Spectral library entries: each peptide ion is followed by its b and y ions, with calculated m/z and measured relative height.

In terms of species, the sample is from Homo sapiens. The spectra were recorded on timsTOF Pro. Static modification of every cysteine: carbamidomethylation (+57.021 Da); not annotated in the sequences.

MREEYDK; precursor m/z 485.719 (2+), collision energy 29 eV
839.389, 2438 <y6> | 824.324, 8446 <b6> | 709.297, 9999 <b5> |
546.234, 3039 <b4> | 425.203, 3073 <y3> | 417.191, 4912 <b3> |
288.149, 2438 <b2>

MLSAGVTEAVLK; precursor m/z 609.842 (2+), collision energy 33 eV
974.552, 6474 <y10> | 887.520, 8378 <y9> | 816.483, 5331 <y8> |
759.461, 8857 <y7> | 660.393, 8476 <y6> | 430.302, 9999 <y4> |
332.164, 4951 <b3>

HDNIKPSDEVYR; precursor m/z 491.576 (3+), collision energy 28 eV
865.405, 5200 <y7> | 792.400, 3642 <b7> | 768.352, 9999 <y6> |
681.320, 3584 <y5> | 668.331, 4336 <y11^2> | 566.293, 9477 <y4> |
518.738, 6244 <b9^2> | 497.254, 8900 <y8^2> | 480.220, 4565 <b4> |
437.251, 3872 <y3> | 433.206, 6010 <y7^2> | 367.136, 6703 <b3> |
338.182, 7802 <y2>

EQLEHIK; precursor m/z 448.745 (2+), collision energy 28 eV
767.441, 5180 <y6> | 750.378, 1254 <b6> | 639.382, 6469 <y5> |
637.294, 2243 <b5> | 526.298, 2805 <y4> | 500.235, 2046 <b4> |
397.256, 9999 <y3> | 258.108, 3994 <b2>

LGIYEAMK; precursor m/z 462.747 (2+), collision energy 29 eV
811.402, 7821 <y7> | 754.380, 6586 <y6> | 641.296, 9999 <y5> |
478.233, 5234 <y4> | 349.190, 6235 <y3>

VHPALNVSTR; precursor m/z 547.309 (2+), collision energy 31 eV
857.484, 9999 <y8> | 760.431, 3994 <y7> | 689.394, 4514 <y6> |
576.310, 1979 <y5> | 518.309, 3437 <b5> | 462.267, 3091 <y4> |
405.224, 4062 <b4> | 237.135, 1771 <b2>

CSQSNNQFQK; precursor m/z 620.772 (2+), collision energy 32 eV
1080.507, 9999 <y9> | 993.475, 2571 <y8> | 865.416, 4785 <y7> |
819.305, 4855 <b7> | 778.384, 5927 <y6> | 691.246, 4072 <b6> |
664.341, 5214 <y5> | 463.161, 5859 <b4> | 422.240, 4785 <y3> |
275.171, 7641 <y2>

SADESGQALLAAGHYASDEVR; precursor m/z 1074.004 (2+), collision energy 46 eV
1401.712, 3921 <y13> | 1175.544, 2549 <y11> | 1043.500, 8139 <b11> |
1033.470, 9413 <y9> | 972.463, 8236 <b10> | 859.379, 8920 <b9> |
839.389, 4804 <y7> | 746.295, 8725 <b8> | 676.326, 5000 <y6> |
675.258, 8139 <b7> | 490.178, 9999 <b5> | 403.146, 5488 <b4>

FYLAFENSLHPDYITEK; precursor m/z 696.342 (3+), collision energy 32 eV
1316.648, 464 <y11> | 1002.489, 8349 <y8> | 970.957, 5053 <b16^2> |
970.475, 5205 <y16^2> | 888.944, 6030 <y15^2> | 865.430, 5722 <y7> |
832.402, 4846 <y14^2> | 799.370, 3659 <b13^2> | 796.883, 5620 <y13^2> |
768.377, 2885 <y6> | 723.349, 7011 <y12^2> | 653.350, 3042 <y5> |
490.287, 825 <y4> | 424.223, 3298 <b3> | 377.203, 9999 <y3> |
311.139, 5361 <b2>